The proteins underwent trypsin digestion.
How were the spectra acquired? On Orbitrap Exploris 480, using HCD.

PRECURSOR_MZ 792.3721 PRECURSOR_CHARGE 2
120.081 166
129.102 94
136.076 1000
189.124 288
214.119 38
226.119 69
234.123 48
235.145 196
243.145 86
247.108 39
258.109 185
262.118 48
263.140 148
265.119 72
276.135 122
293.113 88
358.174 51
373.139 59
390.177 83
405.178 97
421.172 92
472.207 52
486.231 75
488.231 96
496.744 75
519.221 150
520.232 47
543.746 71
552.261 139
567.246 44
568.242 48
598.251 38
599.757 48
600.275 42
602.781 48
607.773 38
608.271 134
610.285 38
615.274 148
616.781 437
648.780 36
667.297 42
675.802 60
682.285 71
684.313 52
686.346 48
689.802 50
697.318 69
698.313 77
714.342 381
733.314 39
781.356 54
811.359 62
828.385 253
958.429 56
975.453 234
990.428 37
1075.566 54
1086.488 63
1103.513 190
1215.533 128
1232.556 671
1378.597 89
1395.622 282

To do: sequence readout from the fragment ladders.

Taking the precursor at m/z 792.3721 with its charge of 2+, we get a neutral mass of 1582.730 Da.

b ions in order from the N-terminus, measured from a proton (1.007):
b2 243.145: +242.138 = a gap, perhaps E + L/I, or K + N
b3 358.174: +115.029 = D
b4 486.231: +128.057 = Q
b5 615.274: +129.043 = E
b6 714.342: +99.068 = V
b7 828.385: +114.043 = N
b8 975.453: +147.068 = F
b9 1103.513: +128.060 = Q
b10 1232.556: +129.043 = E
b11 1395.622: +163.066 = Y
Taking water and the last b ion from MH+ leaves 170.10 = a gap, perhaps A + V, or G + L/I

Together the steps give <gap 242.138>DQEVNFQEY<gap 170.10>, with each open stretch written as its mass.

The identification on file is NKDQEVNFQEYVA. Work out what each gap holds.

242.138 = NK (calculated 242.138)
170.10 = VA (calculated 170.106)
Peptide mass: 1582.726 Da (calculated).

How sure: 99%
Annotated peaks: imm. F at 120.08 | imm. Y at 136.08 | y2 at 189.12 | internal VN at 214.12 | b2-NH3 at 226.12 | internal NF-CO at 234.12 | internal YV-CO at 235.15 | b2 at 243.15 | internal QE at 258.11 | internal NF at 262.12 | internal YV at 263.14 | internal EY-CO at 265.12 | internal FQ at 276.14 | internal EY at 293.11 | b3 at 358.17 | internal DQE at 373.14 | internal NFQ at 390.18 | internal FQE at 405.18 | internal QEY at 421.17 | internal DQEV at 472.21 | b4 at 486.23 | b8^2+ at 488.23 | internal NFQE at 519.22 | b9-NH3^2+ at 543.75 | b9^2+ at 552.26 | internal FQEY at 568.24 | b5-NH3 at 598.25 | b10-H2O^2+ at 607.77 | b10-NH3^2+ at 608.27 | b5 at 615.27 | b10^2+ at 616.78 | a6 at 686.35 | b11-NH3^2+ at 689.80 | b6-NH3 at 697.32 | b11^2+ at 698.31 | b6 at 714.34 | b7-NH3 at 811.36 | b7 at 828.39 | b8-NH3 at 958.43 | b8 at 975.45 | b9-NH3 at 1086.49 | b9 at 1103.51 | b10-NH3 at 1215.53 | b10 at 1232.56 | b11-NH3 at 1378.60 | b11 at 1395.62